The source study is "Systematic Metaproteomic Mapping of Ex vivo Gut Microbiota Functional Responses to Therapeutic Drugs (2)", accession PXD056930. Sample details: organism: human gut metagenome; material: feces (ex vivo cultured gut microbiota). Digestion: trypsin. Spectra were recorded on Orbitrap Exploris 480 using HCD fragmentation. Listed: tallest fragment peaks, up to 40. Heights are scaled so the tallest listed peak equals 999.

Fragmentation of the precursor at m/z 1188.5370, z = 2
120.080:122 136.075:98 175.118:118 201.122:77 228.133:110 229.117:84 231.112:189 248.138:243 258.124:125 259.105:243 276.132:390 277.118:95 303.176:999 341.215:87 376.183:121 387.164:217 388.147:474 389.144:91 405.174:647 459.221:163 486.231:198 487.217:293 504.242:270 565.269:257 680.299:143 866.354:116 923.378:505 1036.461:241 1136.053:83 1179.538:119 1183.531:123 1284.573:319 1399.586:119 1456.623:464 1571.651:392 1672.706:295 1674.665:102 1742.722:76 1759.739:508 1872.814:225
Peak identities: 175.118 y1, 303.176 y2, 565.269 y4, 680.299 y5, 866.354 y7, 923.378 y8, 1036.461 y9, 1183.531 y10, 1284.573 y11, 1456.623 y13, 1571.651 y14, 1672.706 y15, 1759.739 y16, 1872.814 y17, 276.132 b2, 405.174 b3, 504.242 b4, 258.124 b2-18, 259.105 b2-17, 387.164 b3-18, 388.147 b3-17, 486.231 b4-18, 487.217 b4-17, 248.138 a2, 201.122 internal LS, 228.133 internal LGG, 229.117 internal EV, 277.118 internal FE, 376.183 internal FEV, 120.080 immonium F
Possible identities:
- QFEVLSTN(deam)GDTFLGGEDFDQR (prob. 99%)
Formula: C103H150N26O39
Calculated mass: 2375.0553 Da
Mass error: +1.7 ppm
Share of listed intensity explained: 88%
Measured neutral mass: 2375.059 Da